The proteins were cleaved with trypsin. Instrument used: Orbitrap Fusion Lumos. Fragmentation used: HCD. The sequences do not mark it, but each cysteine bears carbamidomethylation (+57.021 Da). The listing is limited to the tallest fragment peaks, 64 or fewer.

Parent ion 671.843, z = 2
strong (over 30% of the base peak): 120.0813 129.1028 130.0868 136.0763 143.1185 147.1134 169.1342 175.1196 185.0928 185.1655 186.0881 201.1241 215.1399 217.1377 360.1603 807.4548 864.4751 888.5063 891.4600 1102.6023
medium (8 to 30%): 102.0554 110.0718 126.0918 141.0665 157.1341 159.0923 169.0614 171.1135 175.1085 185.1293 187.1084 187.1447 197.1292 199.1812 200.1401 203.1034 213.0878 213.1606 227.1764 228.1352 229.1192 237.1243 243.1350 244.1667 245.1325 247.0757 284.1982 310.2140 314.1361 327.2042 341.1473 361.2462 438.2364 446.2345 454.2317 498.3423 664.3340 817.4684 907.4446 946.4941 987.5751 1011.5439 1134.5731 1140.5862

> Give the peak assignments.
imm(E)	102.0554
imm(F)	120.0813
a2	175.1085
y1	175.1196
b2-H2O	185.0928
b2	203.1034
b3-H2O	314.1361
y6	807.4548
y7	864.4751
y8	1011.5439
y9	1140.5862

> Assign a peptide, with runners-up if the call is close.
* TTEFGPFLQFR [99%]

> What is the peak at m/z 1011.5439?
m/z 1011.5439 is identified as y8, representing the last 8 residues (FGPFLQFR), charge 1+.

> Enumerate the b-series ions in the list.
b2.

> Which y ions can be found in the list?
y1, y6, y7, y8 and y9.

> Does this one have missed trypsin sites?
Missed cleavages: none.